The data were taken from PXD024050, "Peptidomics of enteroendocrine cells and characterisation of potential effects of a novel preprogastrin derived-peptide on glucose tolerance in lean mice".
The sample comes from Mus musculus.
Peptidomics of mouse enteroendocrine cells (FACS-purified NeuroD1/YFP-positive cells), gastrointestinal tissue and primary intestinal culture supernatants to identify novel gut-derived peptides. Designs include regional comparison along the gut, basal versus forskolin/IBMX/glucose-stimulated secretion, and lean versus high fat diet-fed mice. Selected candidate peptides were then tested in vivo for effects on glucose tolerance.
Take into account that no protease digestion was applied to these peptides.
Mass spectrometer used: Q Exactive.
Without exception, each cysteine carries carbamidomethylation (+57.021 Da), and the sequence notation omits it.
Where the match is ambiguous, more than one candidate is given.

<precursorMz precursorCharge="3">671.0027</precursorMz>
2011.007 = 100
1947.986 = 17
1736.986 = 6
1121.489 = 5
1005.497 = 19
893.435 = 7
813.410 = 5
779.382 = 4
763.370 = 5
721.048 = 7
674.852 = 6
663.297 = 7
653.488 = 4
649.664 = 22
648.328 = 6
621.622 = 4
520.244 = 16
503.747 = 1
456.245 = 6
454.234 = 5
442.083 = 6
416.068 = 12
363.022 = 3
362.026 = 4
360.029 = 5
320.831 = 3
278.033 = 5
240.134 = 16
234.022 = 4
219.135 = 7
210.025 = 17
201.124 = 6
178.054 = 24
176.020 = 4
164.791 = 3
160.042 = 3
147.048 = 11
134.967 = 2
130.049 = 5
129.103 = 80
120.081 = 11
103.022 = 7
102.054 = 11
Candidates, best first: {"[Acetyl]-SEKFEVKDLNMKPGM[Oxidation]SL": "75%", "[Acetyl]-SEKFEVKDLNMKP[Oxidation]GMSL": "20%"}
Same sequence; the site is what is uncertain.
Measured neutral mass: 2009.986 Da
Fragment ions (first sequence): 102.054 [a(1)], 120.081 [immonium F], 130.049 [b(1)], 201.124 [y(2)-H2O], 219.135 [y(2)], 456.245 [y(5)-CH4SO], 503.747 [y(9)^2], 520.244 [y(5)], 648.328 [y(6)], 649.664 [p-CH4SO^3], 663.297 [b(5)], 674.852 [y(12)^2], 779.382 [y(7)], 893.435 [y(8)], 1005.497 [b(8)], 2011.007 [p]